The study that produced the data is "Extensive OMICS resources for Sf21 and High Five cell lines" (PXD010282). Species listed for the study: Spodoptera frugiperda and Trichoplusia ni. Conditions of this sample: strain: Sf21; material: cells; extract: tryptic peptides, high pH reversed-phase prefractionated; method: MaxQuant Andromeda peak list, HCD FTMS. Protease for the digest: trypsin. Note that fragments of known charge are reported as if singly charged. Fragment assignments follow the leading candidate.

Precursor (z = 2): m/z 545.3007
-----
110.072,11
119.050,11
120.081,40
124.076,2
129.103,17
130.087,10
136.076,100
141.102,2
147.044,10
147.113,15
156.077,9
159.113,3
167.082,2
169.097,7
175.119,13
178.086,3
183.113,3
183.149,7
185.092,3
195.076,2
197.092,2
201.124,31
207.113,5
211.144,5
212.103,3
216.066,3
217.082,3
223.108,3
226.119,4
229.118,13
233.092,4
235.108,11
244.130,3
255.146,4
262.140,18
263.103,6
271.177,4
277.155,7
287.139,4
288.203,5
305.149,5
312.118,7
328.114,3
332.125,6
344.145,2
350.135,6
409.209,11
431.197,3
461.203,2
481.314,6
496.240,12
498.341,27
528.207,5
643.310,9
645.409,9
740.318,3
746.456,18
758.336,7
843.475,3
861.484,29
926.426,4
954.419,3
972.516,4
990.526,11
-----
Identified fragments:
175.119 → y1
288.203 → y2
498.341 → y4
645.409 → y5
746.456 → y6
861.484 → y7
990.526 → y8
229.118 → b2
344.145 → b3
271.177 → y2-17
481.314 → y4-17
843.475 → y7-18
972.516 → y8-18
201.124 → a2
461.203 → DTFP internal
120.081 → immonium F
Top candidate: VEDTFPILR (prob. 0.99)
Chemical formula: C50H80N12O15; Intensity explained: 36%; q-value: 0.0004; Protein match: Pentatricopeptide repeat-containing protein 2, mitochondrial-like (LOC118265653, A0A2H1VPG8); Protein positions: 275-283; Measured neutral mass: 1088.587 Da; Order taken from the database: P6-I7